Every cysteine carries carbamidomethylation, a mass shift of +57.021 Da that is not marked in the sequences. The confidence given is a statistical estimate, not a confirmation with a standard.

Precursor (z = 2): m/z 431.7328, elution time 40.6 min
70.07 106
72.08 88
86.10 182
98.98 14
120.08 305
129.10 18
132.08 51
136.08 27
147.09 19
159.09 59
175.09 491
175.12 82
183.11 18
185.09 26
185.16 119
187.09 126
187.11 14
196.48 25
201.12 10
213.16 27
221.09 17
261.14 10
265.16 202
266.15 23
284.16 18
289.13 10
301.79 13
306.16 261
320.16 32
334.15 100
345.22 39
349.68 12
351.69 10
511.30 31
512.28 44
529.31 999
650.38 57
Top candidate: FWPSVAR (confidence 0.65)
Fragment ions:
- 70.07: immonium P
- 72.08: immonium V
- 120.08: immonium F
- 159.09: immonium W
- 175.12: y1
- 185.09: internal PS
- 187.11: internal SV
- 265.16: y5^2
- 266.15: internal PSV-H2O
- 284.16: internal PSV
- 306.16: a2
- 334.15: b2
- 345.22: y3
- 349.68: y6-NH3^2
- 511.30: y5-H2O
- 512.28: y5-NH3
- 529.31: y5

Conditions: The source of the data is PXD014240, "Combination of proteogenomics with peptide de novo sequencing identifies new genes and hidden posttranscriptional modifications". The sample was prepared from Sordaria macrospora. Experimental condition: strain: R19027 (wild type); genotype: wild type; genome: PRJNA391581; material: mycelium; time: 7 days; medium: BMM liquid medium; method: trypsin digestion, pH 8. Peptides were generated by digestion with trypsin.